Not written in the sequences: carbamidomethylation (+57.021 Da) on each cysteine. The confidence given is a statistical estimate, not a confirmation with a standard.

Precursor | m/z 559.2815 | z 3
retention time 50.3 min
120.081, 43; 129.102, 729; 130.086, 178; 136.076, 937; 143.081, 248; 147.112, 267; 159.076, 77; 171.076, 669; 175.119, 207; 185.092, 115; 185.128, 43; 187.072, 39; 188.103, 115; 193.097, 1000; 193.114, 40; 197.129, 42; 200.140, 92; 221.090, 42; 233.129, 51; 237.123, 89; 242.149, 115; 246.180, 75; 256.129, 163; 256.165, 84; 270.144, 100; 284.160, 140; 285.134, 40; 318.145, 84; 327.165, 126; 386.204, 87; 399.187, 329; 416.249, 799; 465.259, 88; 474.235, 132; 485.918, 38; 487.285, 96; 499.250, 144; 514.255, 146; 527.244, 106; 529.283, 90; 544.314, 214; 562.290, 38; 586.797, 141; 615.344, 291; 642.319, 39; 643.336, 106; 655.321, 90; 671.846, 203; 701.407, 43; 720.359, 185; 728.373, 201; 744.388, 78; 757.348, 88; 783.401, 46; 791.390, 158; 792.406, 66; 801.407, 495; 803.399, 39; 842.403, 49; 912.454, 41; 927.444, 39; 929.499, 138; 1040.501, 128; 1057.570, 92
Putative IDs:
#1 GYP(+15.99)GLDGAKGEAGAP(+15.99)GVK (leaning)
Measured neutral mass: 1674.823 Da
Assigned peaks:
147.112: y1+
246.180: y2+
416.249: y4+
487.285: y5+
615.344: y7+
744.388: y8+
801.407: y9+
929.499: y10+
465.259: y10++
529.283: y12++
586.797: y13++
643.336: y14++
671.846: y15++
728.373: y16++
485.918: y16+++
221.090: b2+
129.102: y1-H2O+
130.086: y1-NH3+
783.401: y9-H2O+
193.097: a2+
143.081: internal-P(+15.99)G-CO
159.076: internal-GE-CO
171.076: internal-P(+15.99)G
185.092: internal-AP(+15.99)
187.072: internal-GE
200.140: internal-AK
270.144: internal-P(+15.99)GV
284.160: internal-P(+15.99)GL
386.204: internal-AKGE
399.187: internal-P(+15.99)GLD
527.244: internal-P(+15.99)GLDGA
136.076: Imm-Y

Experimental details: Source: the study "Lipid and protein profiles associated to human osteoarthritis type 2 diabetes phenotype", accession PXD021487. The sample originates from Homo sapiens. Conditions of this sample: material: cartilage tissue; clinical group: osteoarthritis; extract: tryptic peptide digest. Enzyme: trypsin. These are HCD spectra acquired on Q Exactive.